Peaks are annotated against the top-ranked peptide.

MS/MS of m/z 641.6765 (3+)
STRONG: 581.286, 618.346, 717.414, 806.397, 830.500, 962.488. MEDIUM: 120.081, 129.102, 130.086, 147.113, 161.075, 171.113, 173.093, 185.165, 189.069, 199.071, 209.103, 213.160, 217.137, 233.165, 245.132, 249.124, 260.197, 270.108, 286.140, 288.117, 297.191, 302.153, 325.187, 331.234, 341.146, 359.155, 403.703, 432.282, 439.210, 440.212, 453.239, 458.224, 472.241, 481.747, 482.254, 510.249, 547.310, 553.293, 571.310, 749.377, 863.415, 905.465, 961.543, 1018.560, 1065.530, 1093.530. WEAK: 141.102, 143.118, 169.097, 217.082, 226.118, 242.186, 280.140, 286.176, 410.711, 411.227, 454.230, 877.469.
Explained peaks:
| m/z | ion |
|---|---|
| 147.113 | y1 |
| 260.197 | y2 |
| 331.234 | y3 |
| 432.282 | y4 |
| 547.310 | y5 |
| 618.346 | y6 |
| 717.414 | y7 |
| 830.500 | y8 |
| 961.543 | y9 |
| 1018.560 | y10 |
| 171.113 | b2 |
| 302.153 | b3 |
| 439.210 | b4 |
| 510.249 | b5 |
| 581.286 | b6 |
| 749.377 | b8 |
| 806.397 | b9 |
| 403.703 | b9++ |
| 905.465 | b10 |
| 453.239 | b10++ |
| 962.488 | b11 |
| 481.747 | b11++ |
| 1093.530 | b12 |
| 129.102 | y1-H2O |
| 130.086 | y1-NH3 |
| 242.186 | y2-H2O |
| 143.118 | a2 |
| 482.254 | a5 |
| 553.293 | a6 |
| 877.469 | a10 |
| 1065.530 | a12 |
| 141.102 | int AP-CO |
| 161.075 | int GM-CO |
| 169.097 | int AP |
| 173.093 | int TA |
| 185.165 | int IV-CO |
| 189.069 | int GM |
| 199.071 | int DT-H2O |
| 209.103 | int HA |
| 213.160 | int IV |
| 217.082 | int DT |
| 217.137 | int IM-CO |
| 226.118 | int PAG |
| 245.132 | int IM |
| 270.108 | int ADT-H2O |
| 280.140 | int HAA |
| 286.140 | int VAD |
| 286.176 | int TAL |
| 288.117 | int ADT |
| 325.187 | int PAGV |
| 359.155 | int ADTA |
Candidate: GIMHAAPAGVGMIVADTALK
How sure: high, 99%
Next best: none in contention
PTMs: none
Molecular formula: C84H143N23O24S2
Calculated mass: 1922.0118 Da
Backbone bonds with an ion: 17 of 19
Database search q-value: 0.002
Observed mass: 1922.008 Da
Termini: one end was not made by the enzyme

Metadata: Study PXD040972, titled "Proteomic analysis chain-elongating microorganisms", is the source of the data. Recorded for this sample: organism: Clostridium kluyveri-dominated enrichment culture; material: cell pellet; medium: mineral medium. Proteins were cut into peptides with trypsin. Peptides were fragmented with HCD and the spectra were recorded on Q Exactive.